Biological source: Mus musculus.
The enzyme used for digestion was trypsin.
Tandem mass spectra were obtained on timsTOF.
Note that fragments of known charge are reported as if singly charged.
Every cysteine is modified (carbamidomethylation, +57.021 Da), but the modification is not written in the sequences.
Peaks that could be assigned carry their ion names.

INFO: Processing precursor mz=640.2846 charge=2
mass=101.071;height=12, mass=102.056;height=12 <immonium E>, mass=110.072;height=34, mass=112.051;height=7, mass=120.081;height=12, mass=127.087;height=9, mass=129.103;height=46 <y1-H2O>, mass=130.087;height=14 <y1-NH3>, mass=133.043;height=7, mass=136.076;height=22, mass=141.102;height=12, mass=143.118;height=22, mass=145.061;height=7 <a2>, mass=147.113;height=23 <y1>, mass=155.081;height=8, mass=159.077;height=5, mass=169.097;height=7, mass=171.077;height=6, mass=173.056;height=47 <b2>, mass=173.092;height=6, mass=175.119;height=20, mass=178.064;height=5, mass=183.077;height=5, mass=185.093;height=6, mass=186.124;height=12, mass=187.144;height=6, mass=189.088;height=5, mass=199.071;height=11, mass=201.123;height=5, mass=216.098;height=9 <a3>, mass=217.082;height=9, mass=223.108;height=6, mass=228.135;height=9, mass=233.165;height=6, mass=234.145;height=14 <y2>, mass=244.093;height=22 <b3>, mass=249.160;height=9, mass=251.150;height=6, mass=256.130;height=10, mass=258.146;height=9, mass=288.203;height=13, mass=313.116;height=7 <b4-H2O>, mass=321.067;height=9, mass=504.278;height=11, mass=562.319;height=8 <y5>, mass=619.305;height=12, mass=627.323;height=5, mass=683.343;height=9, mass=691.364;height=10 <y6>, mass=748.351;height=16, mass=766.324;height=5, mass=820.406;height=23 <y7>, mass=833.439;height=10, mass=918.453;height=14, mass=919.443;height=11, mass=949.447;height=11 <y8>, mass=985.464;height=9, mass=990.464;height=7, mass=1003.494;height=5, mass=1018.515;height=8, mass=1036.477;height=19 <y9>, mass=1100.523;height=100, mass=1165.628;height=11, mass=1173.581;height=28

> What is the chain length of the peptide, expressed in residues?
Number of residues: 12.

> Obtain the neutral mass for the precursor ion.
The neutral mass is 1278.555 Da, from (m/z − 1.00728) × 2.

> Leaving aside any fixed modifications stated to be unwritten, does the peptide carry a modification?
No modifications to list.

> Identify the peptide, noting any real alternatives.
{"DGASEEETNLSK": 0.99}

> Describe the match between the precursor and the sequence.
Calculated m/z: 640.2861; error: -2.3 ppm.

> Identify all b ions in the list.
b2 and b3.